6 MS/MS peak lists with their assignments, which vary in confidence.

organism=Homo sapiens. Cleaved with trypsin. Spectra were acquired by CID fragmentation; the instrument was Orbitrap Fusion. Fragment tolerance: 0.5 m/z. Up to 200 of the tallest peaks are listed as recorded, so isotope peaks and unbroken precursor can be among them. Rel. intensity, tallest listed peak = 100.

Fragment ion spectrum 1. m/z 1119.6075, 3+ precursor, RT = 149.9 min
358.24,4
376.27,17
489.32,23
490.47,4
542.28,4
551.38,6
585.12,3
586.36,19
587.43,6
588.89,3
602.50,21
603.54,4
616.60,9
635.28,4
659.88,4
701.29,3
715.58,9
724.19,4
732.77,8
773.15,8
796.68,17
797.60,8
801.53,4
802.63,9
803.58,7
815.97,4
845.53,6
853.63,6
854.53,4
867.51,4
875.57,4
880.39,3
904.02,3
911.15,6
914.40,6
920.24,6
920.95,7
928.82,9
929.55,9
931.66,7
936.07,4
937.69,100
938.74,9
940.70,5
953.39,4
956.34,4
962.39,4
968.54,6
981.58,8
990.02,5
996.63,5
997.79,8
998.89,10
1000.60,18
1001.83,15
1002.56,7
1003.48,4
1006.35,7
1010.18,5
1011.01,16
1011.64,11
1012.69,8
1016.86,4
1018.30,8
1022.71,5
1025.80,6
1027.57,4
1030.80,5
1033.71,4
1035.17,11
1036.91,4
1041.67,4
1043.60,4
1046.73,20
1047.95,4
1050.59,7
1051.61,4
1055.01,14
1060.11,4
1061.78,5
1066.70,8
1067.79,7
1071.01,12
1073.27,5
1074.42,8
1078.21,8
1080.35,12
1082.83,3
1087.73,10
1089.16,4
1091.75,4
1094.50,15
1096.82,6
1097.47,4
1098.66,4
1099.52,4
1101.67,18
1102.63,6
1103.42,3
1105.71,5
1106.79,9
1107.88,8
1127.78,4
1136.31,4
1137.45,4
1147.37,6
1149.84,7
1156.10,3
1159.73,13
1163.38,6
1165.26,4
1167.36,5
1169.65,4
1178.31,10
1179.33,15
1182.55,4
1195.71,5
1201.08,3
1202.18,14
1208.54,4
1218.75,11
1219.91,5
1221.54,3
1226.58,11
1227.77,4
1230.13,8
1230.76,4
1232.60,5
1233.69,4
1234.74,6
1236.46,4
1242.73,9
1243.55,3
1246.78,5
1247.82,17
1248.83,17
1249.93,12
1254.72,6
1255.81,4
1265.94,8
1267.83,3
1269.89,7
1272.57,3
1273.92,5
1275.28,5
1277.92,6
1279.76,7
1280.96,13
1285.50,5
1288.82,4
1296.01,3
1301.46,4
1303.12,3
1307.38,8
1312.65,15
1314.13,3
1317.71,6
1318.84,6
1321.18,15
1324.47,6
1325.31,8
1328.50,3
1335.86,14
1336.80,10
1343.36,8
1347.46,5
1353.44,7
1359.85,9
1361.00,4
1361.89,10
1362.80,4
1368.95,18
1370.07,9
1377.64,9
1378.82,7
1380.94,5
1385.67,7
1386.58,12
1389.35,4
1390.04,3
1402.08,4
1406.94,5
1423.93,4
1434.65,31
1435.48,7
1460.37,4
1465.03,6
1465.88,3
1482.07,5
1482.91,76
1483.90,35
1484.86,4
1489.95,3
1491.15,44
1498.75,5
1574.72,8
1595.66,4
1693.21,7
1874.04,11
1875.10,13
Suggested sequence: [TMT6plex]-GVSLPLGFTFSFPC[Carbamidomethyl]QQNSLDESILLK[TMT6plex] isolated at M+1 (prob. 98%)
Peak annotations: y1 (376.27) | y2 (489.32) | y2 13C (490.47) | b4 (586.36) | b4 13C (587.43) | y3 (602.50) | y3 13C (603.54) | y4 (715.58) | b6 (796.68) | b6 13C (797.60) | y5 (802.63) | b7 (853.63) | b7 13C (854.53) | y6 (931.66) | y14(2+) (937.69) | b16(2+) (998.89) | b8 (1000.60) | y15(2+) (1011.01) | y7 (1046.73) | y16(2+) (1055.01) | b9 (1101.67) | b9 13C (1102.63) | y8 (1159.73) | y9 (1246.78) | y20(2+) (1280.96) | b22(2+) (1321.18) | b11 (1335.86) | b11 13C (1336.80) | b23-18(2+) (1368.95) | b23(2+) (1377.64) | b24(2+) (1434.65) | b12 (1482.91) | b12 13C (1483.90) | b25(2+) (1491.15) | y14 (1874.04) | y14 13C (1875.10)

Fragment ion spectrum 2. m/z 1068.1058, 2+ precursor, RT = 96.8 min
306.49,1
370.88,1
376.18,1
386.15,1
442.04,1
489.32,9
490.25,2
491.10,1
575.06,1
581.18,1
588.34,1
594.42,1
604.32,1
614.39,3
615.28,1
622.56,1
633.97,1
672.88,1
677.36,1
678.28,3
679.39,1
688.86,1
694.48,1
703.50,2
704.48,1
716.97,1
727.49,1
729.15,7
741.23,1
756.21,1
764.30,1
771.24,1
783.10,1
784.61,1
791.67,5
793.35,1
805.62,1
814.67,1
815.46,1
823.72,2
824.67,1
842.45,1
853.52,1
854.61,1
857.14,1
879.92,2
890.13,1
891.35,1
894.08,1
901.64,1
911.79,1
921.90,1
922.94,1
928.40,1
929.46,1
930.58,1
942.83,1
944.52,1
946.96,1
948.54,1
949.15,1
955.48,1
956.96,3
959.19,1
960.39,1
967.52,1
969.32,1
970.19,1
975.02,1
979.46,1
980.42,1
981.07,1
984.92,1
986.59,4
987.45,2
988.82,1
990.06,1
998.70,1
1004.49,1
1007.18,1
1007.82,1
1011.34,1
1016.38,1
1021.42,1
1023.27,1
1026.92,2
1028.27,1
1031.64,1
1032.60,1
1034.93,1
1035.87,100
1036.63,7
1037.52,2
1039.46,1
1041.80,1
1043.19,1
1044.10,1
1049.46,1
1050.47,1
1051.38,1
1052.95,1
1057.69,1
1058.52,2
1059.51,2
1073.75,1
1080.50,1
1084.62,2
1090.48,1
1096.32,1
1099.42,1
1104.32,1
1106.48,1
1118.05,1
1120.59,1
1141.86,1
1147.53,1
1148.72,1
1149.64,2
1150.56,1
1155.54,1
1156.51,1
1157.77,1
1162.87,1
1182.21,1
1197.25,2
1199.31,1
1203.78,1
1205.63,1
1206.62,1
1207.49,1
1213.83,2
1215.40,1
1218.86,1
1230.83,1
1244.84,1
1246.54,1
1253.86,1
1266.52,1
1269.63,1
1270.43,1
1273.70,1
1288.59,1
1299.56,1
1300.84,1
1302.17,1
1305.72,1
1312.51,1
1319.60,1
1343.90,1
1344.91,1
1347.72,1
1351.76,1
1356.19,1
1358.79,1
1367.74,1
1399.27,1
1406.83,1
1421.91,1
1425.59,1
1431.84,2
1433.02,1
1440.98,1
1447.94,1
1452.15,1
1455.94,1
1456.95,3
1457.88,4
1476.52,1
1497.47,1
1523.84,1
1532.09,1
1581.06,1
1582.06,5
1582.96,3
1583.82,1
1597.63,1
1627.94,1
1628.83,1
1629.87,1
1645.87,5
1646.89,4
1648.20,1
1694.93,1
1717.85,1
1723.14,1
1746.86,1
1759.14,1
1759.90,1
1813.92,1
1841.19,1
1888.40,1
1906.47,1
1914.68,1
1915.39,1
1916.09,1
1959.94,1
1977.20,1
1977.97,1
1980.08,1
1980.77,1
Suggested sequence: [TMT6plex]-M[Oxidation]EGDLK[TMT6plex]GPEVDIK[TMT6plex] isolated at M+1 (prob. 99%)
Peak annotations: y2 (489.32) | y2 13C (490.25) | b4 (678.28) | b4 13C (679.39) | y4 (703.50) | y4 13C (704.48) | y9(2+) (729.15) | y7 (986.59) | y7 13C (987.45) | y9 (1456.95) | y9 13C (1457.88) | b11 (1645.87) | b11 13C (1646.89)

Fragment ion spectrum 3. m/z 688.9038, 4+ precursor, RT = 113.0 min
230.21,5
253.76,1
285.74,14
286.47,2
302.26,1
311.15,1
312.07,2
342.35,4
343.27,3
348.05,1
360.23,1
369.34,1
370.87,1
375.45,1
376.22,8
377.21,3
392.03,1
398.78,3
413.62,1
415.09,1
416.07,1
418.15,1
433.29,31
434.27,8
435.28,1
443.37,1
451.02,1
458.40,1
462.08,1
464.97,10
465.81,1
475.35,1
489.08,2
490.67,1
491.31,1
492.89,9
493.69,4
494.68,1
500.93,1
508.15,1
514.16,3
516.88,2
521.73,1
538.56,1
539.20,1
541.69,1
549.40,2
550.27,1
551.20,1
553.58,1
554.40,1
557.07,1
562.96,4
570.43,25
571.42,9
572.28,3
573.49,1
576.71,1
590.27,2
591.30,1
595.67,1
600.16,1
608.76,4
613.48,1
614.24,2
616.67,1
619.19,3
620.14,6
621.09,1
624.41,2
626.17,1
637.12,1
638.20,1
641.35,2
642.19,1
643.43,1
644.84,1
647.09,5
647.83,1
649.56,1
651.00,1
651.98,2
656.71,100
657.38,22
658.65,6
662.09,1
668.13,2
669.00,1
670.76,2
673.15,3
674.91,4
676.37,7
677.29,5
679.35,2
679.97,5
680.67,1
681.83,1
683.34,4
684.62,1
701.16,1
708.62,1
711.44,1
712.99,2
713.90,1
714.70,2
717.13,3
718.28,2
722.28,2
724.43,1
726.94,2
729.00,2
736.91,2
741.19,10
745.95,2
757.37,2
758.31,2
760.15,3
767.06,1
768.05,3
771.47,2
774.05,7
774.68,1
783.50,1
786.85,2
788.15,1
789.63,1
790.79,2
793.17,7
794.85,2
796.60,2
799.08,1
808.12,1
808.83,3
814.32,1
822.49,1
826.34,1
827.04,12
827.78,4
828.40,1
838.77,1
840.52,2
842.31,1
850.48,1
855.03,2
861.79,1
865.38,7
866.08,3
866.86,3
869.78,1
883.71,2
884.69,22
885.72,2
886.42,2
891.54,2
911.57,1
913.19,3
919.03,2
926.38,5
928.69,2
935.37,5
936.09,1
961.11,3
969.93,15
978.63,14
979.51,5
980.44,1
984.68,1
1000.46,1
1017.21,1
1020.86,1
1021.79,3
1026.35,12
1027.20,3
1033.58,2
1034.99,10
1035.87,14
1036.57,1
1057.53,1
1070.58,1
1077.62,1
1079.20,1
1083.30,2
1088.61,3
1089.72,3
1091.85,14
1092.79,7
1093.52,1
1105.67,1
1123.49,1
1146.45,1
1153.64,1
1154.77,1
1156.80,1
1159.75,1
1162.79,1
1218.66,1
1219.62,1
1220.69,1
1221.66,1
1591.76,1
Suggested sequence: [TMT6plex]-VLK[TMT6plex]EPVNLEGDDTSLIHGK[TMT6plex] isolated at M+1 (prob. 99%)
Peak annotations: y3(2+) (285.74) | y4(2+) (342.35) | y1 (376.22) | y1 13C (377.21) | y5(2+) (398.78) | y2 (433.29) | y2 13C (434.27) | b4(2+) (464.97) | y7(2+) (492.89) | b6(2+) (562.96) | y3 (570.43) | y3 13C (571.42) | b7(2+) (620.14) | y4 (683.34) | b9(2+) (741.19) | y12(2+) (757.37) | b11(2+) (827.04) | y6 (883.71) | b12(2+) (884.69) | b14-18(2+) or b14-17(2+) (969.93) | b14(2+) (978.63) | b15-18(2+) (1026.35) | b15(2+) (1034.99) | b16(2+) (1091.85)

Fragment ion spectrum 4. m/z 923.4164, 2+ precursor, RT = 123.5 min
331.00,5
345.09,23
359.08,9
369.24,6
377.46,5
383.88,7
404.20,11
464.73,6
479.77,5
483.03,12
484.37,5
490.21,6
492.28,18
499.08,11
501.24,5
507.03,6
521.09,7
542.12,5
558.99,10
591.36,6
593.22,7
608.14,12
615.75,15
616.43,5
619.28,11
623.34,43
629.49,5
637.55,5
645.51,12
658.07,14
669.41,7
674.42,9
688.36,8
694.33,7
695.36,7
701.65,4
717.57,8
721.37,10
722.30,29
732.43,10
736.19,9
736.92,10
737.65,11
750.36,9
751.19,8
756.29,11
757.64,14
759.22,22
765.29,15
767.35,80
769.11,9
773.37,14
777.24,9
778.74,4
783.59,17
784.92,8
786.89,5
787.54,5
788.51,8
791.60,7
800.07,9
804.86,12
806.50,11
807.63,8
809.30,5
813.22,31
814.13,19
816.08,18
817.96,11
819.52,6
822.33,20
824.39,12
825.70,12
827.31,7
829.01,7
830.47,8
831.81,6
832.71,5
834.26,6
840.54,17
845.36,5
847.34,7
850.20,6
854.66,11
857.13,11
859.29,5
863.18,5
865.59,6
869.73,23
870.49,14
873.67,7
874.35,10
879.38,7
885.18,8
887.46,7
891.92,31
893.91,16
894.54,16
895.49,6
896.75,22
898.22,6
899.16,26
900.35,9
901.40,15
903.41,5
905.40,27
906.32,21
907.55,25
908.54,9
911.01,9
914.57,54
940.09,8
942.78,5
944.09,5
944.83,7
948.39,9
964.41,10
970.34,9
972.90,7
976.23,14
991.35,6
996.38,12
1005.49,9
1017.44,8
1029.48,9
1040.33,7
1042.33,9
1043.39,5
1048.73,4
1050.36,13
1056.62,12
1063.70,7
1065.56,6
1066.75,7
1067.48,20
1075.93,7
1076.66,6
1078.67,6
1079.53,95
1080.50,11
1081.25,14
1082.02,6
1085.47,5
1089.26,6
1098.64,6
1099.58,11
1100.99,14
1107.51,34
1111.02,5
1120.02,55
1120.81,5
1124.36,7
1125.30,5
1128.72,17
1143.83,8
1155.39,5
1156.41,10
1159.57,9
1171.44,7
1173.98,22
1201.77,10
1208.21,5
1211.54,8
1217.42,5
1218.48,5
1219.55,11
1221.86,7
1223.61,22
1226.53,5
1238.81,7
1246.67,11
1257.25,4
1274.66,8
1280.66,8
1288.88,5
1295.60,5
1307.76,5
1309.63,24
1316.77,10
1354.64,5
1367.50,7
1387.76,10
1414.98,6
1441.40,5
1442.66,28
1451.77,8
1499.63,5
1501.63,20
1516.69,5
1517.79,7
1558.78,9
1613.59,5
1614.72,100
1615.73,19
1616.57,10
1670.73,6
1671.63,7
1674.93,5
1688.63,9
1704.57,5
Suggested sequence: [TMT6plex]-DFMVQGGDFSEGN[Deamidated]GR (prob. 98%)
Peak annotations: b1 (345.09) | y4 (404.20) | b2 (492.28) | b3 (623.34) | a4 (694.33) | b4 (722.30) | y7-17 (750.36) | y7 (767.35) | a6 (879.38) | b6 (907.55) | b6 13C (908.54) | prec-18(2+) (914.57) | b7 (964.41) | y10 (996.38) | b8 (1079.53) | b8 13C (1080.50) | y12 (1223.61) | b9 (1226.53) | b10-18 (1295.60) | y13 (1354.64) | b11 (1442.66) | b12 (1499.63) | y14 (1501.63) | b13 (1614.72) | b13 13C (1615.73)

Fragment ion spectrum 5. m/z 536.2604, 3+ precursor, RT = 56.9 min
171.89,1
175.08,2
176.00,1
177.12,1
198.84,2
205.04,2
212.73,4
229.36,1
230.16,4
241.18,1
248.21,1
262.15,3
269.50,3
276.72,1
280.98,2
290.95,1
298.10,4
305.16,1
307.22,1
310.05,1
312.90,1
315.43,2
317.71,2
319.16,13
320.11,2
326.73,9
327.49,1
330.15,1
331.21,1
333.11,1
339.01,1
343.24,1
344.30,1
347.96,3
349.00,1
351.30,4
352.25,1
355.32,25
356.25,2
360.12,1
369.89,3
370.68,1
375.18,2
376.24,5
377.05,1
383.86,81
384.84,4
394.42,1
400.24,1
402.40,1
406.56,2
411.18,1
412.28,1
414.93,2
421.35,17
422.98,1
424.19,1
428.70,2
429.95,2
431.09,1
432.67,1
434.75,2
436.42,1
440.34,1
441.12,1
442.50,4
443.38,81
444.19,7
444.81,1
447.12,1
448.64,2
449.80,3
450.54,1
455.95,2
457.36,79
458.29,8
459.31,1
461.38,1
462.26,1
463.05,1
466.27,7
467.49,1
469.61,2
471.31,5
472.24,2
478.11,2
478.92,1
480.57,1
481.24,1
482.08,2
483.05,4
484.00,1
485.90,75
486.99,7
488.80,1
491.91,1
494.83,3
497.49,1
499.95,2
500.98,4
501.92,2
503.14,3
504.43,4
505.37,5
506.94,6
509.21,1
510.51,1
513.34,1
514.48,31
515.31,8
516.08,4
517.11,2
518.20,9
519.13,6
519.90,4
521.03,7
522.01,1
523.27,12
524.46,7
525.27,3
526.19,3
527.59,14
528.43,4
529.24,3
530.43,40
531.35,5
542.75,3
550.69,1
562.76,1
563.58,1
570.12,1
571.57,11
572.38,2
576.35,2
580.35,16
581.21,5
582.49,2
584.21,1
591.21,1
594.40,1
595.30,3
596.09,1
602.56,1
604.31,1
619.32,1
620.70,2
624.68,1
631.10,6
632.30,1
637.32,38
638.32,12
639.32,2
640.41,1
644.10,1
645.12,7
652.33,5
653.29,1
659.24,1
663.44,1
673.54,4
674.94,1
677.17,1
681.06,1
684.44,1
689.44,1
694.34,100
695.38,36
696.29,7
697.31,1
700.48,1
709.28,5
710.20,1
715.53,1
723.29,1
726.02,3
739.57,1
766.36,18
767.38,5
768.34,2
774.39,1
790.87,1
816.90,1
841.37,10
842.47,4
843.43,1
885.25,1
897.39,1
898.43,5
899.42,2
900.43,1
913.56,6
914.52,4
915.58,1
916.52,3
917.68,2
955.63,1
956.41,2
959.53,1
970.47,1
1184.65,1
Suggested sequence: [TMT6plex]-H[Carbamidomethyl]GGGGGGFGGGGFGSR (prob. 70%)
Peak annotations: y2 (262.15) | y3 (319.16) | b5(2+) (326.73) | b6(2+) (355.32) | b7(2+) (383.86) | y9(2+) (421.35) | y10(2+) (449.80) | b8(2+) (457.36) | y4 (466.27) | b9(2+) (485.90) | b10(2+) (514.48) | y5 (523.27) | prec-18(3+) (530.43) | b11(2+) (542.75) | b12(2+) (571.57) | y6 (580.35) | y6 13C (581.21) | b4 (595.30) | y7 (637.32) | y7 13C (638.32) | b5 (652.33) | b5 13C (653.29) | y8 (694.34) | y8 13C (695.38) | b6 (709.28) | b6 13C (710.20) | b7 (766.36) | b7 13C (767.38) | y9 (841.37) | y9 13C (842.47) | y10 (898.43) | y10 13C (899.42) | b8 (913.56) | b8 13C (914.52)

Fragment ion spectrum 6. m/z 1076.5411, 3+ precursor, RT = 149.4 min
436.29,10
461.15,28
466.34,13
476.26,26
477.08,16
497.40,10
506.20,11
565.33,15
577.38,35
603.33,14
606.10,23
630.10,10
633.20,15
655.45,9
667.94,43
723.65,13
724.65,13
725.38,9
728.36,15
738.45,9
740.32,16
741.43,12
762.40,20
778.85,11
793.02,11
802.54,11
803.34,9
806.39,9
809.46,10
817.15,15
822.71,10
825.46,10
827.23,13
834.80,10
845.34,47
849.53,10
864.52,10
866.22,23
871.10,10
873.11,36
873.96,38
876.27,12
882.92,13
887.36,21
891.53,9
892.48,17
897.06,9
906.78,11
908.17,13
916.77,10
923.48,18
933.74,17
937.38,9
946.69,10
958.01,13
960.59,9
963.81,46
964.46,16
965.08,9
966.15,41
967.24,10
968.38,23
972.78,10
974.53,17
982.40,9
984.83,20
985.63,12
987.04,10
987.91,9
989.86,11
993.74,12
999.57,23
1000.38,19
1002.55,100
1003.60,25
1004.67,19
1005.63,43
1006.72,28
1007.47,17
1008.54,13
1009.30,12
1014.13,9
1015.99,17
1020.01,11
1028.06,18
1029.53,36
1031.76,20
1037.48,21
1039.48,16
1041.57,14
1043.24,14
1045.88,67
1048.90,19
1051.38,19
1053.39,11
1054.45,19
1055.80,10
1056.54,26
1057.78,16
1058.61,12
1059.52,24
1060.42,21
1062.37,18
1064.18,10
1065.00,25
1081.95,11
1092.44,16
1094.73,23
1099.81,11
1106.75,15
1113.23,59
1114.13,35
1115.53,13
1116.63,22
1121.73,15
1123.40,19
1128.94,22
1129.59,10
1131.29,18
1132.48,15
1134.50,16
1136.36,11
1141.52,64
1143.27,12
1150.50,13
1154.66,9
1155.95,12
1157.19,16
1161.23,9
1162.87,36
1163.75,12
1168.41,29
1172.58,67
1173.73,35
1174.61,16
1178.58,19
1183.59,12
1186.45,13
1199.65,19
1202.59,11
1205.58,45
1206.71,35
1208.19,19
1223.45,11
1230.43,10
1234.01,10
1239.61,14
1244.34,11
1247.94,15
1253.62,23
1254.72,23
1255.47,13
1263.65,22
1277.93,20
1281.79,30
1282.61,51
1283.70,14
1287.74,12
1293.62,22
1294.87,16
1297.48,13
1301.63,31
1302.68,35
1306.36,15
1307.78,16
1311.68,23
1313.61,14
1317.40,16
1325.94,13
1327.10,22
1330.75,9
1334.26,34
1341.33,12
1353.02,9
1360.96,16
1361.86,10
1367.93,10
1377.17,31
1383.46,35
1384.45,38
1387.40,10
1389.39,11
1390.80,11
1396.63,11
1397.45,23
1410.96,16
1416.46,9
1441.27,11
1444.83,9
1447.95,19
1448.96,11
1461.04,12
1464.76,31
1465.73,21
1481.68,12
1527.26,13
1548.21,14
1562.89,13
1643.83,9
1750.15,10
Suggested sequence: [TMT6plex]-TLSSSTQASIEIDSLYEGIDFYTSITR isolated at M+1 (prob. 80%)
Peak annotations: y4 (476.26) | y5 (577.38) | b6 (806.39) | b14(2+) (825.46) | b15-18(2+) (873.11) | b16(2+) (963.81) | y8 (1002.55) | y8 13C (1003.60) | b8 (1005.63) | b8 13C (1006.72) | b17(2+) (1028.06) | b18(2+) (1056.54) | b19(2+) (1113.23) | y9 (1115.53) | y10-18 (1154.66) | y10 (1172.58) | y10 13C (1173.73) | b10 (1205.58) | b10 13C (1206.71) | b21(2+) (1244.34) | y11 (1301.63) | b22(2+) (1325.94) | y12 (1464.76) | y12 13C (1465.73) | b13 (1562.89)